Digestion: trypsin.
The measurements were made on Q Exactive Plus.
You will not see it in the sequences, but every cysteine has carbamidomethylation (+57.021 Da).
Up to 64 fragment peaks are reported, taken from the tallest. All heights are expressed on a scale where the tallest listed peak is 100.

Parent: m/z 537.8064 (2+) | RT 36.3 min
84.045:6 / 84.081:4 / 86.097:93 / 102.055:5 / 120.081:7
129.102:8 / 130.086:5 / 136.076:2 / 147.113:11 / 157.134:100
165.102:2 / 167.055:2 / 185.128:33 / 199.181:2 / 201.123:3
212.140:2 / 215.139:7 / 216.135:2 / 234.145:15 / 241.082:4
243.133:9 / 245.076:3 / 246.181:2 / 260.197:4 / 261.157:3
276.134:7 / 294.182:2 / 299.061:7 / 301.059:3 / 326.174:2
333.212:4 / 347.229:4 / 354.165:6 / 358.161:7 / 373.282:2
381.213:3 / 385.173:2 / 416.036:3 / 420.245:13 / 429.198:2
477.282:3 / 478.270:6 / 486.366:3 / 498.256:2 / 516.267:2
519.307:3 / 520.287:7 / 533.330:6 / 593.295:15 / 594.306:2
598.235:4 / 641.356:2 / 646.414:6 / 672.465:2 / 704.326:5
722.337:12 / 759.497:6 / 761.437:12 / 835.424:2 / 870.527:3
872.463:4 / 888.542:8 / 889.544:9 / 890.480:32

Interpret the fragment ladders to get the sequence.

Converting the precursor at m/z 537.8064 (2+) to neutral mass gives 1073.598 Da.

y ions: C-terminus first, starting mass water plus a proton (19.018):
y1 147.113: +128.095 = K
y2 246.181: +99.068 = V
y3 333.212: +87.031 = S
y4 420.245: +87.033 = S
y5 533.330: +113.085 = L/I
y6 646.414: +113.084 = L/I
y7 761.437: +115.023 = D
y8 890.480: +129.043 = E
Step from the final y ion to the whole peptide (MH+): 184.13 = a gap, perhaps A + L/I

b ladder as read from the N-terminus, with a proton (1.007) as the base:
b2 185.128: +184.121 = a gap, perhaps A + L/I
b4 429.198: +244.070 = a gap, perhaps D + E, or M(+15.99) + P

These singly charged ions give only part of the sequence: [gap 184.121]EDLLSSVK. I and L are not distinguished.

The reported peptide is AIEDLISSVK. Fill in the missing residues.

The gap of 184.121 is AI, calculated 184.121.
Calculated mass 1073.597 Da; observed 1073.598 Da.

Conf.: 99%
What each peak is:
- imm(E-H2O), 84.045
- imm(K-NH3), 84.081
- imm(L/I), 86.097
- imm(E), 102.055
- y1-H2O, 129.102
- y1-NH3, 130.086
- y1, 147.113
- a2, 157.134
- b2, 185.128
- int. IS, 201.123
- int. IE-CO, 215.139
- int. IE, 243.133
- int. ED, 245.076
- y2, 246.181
- y3, 333.212
- int. IED, 358.161
- y4, 420.245
- b4, 429.198
- y5, 533.330
- y6, 646.414
- y7, 761.437
- y8, 890.480
Further peaks fit a co-eluting peptide: ALESSVLILK [z=2] - y2 260.197, y3 373.282, y4 486.366, y6 672.465, y7 759.497, y8 888.542